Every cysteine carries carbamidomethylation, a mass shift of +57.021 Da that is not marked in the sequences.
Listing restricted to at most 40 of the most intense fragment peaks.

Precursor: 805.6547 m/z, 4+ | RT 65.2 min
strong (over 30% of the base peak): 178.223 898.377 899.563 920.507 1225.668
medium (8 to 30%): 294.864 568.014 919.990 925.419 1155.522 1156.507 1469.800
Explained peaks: [(898.377, "b8"), (919.990, "y17(2+)"), (1155.522, "b11")]
Best hit: ARGPEEEEIGSPEPMAAPASASQK(+114.04)LSPLQK
ID confidence: 50%
Alternatives: ARGPEEEEIGSPEPMAAPASASQKLSPLQK(+114.04), 10%

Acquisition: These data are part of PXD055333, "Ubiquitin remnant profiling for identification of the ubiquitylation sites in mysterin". Sample source (organism): Homo sapiens. The sample: strain: HEK293T; material: cells; genotype: mysterin ATPase mutant (K2426A/K2775A) overexpression; extract: K-ε-GG ubiquitin remnant peptide enrichment. The proteins underwent trypsin digestion. The instrument was Orbitrap Fusion Lumos, and the fragmentation method was HCD.